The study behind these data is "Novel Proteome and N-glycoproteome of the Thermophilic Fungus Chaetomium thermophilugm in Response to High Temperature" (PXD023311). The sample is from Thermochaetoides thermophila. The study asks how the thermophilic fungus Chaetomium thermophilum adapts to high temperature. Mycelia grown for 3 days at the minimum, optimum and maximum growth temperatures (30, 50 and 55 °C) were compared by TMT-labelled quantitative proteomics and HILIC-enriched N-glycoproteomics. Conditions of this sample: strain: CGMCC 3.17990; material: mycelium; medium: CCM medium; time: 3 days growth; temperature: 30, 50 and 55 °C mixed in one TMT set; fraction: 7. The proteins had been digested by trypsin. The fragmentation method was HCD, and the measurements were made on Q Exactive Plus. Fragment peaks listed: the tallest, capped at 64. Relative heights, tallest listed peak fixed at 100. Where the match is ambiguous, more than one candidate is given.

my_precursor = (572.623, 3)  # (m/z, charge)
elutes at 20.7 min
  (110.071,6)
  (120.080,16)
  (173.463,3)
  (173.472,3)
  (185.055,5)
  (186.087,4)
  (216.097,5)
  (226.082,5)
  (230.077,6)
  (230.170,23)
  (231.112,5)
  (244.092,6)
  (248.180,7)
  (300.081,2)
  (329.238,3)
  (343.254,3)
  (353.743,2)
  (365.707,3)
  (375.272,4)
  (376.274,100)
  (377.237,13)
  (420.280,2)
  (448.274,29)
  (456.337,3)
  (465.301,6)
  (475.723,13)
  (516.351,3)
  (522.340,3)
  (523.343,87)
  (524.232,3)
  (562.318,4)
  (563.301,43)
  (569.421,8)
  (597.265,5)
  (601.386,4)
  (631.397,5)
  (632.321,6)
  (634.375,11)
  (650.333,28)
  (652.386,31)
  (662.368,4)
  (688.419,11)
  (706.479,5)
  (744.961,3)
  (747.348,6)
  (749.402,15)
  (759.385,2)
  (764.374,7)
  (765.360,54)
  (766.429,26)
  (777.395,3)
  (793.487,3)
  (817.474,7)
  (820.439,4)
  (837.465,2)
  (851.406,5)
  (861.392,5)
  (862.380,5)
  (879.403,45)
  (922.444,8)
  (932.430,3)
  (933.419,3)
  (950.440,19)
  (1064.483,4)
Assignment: [TMT6plex]-FAN[Deamidated]SDNANEFK[TMT6plex], 0.99
Molecular formula: C70[13C]8H116N16[15N]2O25; Theoretical neutral mass: 1714.8568 Da; Share of listed intensity explained: 81%; Bond coverage: 10 of 10; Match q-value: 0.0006; Source protein: Ran-specific GTPase-activating protein 1-like protein (CTHT_0026550, G0S6K6); Protein positions: 193-203; Species: Chaetomium thermophilum; Stretches of unproven order: none
Labelled peaks: 120.080 is Imm-F, 186.087 is int. NA, 216.097 is int. NE-CO, 226.082 is int. NE-H2O, 230.077 is int. DN, 230.170 is whole tag, 244.092 is int. NE, 376.274 is y1, 377.237 is b1, 420.280 is a2, 448.274 is b2, 523.343 is y2, 563.301 is b3, 632.321 is b4-H2O, 634.375 is y3-H2O, 650.333 is b4, 652.386 is y3, 747.348 is b5-H2O, 749.402 is y4-NH3, 765.360 is b5, 766.429 is y4, 820.439 is y5-NH3, 837.465 is y5, 851.406 is a6, 861.392 is b6-H2O, 862.380 is b6-NH3, 879.403 is b6, 922.444 is a7, 932.430 is b7-H2O, 933.419 is b7-NH3, 950.440 is b7, 1064.483 is b8